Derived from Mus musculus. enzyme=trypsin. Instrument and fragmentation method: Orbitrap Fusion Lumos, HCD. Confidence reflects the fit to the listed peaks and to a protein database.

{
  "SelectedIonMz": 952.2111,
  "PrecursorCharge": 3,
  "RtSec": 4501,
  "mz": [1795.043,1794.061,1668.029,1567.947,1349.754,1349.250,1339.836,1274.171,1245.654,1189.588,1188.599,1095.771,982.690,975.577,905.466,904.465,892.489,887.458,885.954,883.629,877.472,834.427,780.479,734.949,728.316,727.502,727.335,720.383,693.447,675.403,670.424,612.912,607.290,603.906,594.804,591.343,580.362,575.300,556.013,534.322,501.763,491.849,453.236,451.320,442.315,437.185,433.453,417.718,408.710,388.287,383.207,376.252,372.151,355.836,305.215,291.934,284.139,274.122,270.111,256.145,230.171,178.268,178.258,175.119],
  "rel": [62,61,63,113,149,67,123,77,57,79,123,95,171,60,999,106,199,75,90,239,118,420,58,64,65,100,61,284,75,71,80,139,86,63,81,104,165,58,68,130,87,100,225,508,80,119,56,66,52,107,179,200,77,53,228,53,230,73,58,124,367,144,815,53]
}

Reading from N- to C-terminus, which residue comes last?
K (lysine).

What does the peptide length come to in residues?
18 residues long.

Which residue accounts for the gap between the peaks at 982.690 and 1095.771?
For a gap of 113.081, the match is leucine or isoleucine (L/I), with residue mass 113.084.

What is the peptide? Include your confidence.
{"[TMTpro]-AGTGENAPWVVEDELVK[TMTpro]K[TMTpro]": 0.99}

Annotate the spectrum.
256.145 internal PW-CO
284.139 internal PW
305.215 tag ion
372.151 internal GENA
376.252 b1
383.207 internal PWV
442.315 y2^2+
451.320 y1
491.849 y3^2+
534.322 b3
591.343 b4
603.906 y5-H2O^2+
612.912 y5^2+
670.424 y6^2+
720.383 b5
734.949 y7^2+
834.427 b6
877.472 a7
883.629 y2
887.458 b7-H2O
905.466 b7
975.577 y11^2+
982.690 y3
1095.771 y4
1188.599 b9
1339.836 y6
1567.947 y8

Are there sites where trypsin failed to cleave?
1 missed: after K17.

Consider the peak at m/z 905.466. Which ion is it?
m/z: 905.466 | Ion: b7 | Description: the first 7 residues (AGTGENA), charge 1+

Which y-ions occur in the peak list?
y1, y2, y3, y4, y5, y6, y7, y8 and y11.

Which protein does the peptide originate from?
Tyrosine-protein kinase BAZ1B (Baz1b, Q9Z277), residues 264 to 281.